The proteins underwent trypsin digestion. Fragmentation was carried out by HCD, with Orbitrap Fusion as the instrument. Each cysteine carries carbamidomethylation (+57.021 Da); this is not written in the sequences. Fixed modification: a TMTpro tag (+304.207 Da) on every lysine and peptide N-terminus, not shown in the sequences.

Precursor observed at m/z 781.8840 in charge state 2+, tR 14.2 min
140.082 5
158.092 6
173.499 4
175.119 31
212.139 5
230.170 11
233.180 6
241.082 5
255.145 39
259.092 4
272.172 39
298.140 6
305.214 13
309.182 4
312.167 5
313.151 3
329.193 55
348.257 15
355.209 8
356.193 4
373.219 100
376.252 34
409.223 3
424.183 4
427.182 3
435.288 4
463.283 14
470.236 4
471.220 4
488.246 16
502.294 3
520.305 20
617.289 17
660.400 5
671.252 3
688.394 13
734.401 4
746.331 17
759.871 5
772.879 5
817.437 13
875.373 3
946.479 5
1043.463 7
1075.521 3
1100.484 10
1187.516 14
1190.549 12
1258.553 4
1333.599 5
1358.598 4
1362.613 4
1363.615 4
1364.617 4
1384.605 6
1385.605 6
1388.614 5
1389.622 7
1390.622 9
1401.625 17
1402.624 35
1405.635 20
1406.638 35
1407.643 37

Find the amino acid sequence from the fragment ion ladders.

The precursor, m/z 781.8840 with charge state 2+, has neutral mass 1561.753 Da.

We read the y series from the C-terminus, starting from water plus a proton (19.018):
y1 175.119: +156.101 = R
y2 272.172: +97.053 = P
y3 373.219: +101.047 = T
y4 488.246: +115.027 = D
y5 617.289: +129.043 = E
y6 746.331: +129.042 = E
y7 875.373: +129.042 = E
y9 1043.463: +168.090 = possibly A + P (order not shown)
y10 1100.484: +57.021 = G
y11 1187.516: +87.032 = S
End of the y ladder to MH+: 375.24 = A with the terminal +304.21

The b ions, taken from the N-terminus, build up from a proton (1.007):
b1 376.252: +375.245 = A with the terminal +304.21
b2 463.283: +87.031 = S
b3 520.305: +57.022 = G
b5 688.394: +168.089 = possibly A + P (order not shown)
b6 817.437: +129.043 = E
b7 946.479: +129.042 = E
b8 1075.521: +129.042 = E
b9 1190.549: +115.028 = D
End of the b ladder to MH+ - H2O: 354.20 = a gap that this step does not resolve

These singly charged ions give only part of the sequence: ASG<168.089>EEEDTPR.

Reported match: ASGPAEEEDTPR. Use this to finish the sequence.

168.089 Da is PA, whose residues add up to 168.090.
Its calculated mass is 1561.754 Da, and the precursor gives 1561.753.

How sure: firm
Peak labels:
y3 373.219
y2-17 255.145
y2 272.172
b1 376.252
y1 175.119
b3 520.305
y6 746.331
y5 617.289
y4 488.246
a1 348.257
b2 463.283
y11 1187.516
intact tag 305.214
b6 817.437
b5 688.394
b9 1190.549
y10 1100.484
y3-18 355.209
y9 1043.463
int PAE 298.140
y1-17 158.092
prec-18^2 772.879
b7 946.479
int EE-18 241.082
a5 660.400
y3-17 356.193
y4-18 470.236
int EE 259.092
y4-17 471.220
a2 435.288
y7 875.373
int SGPA 313.151
int PAEEED 671.252
b8 1075.521
b3-18 502.294
int PAEE 427.182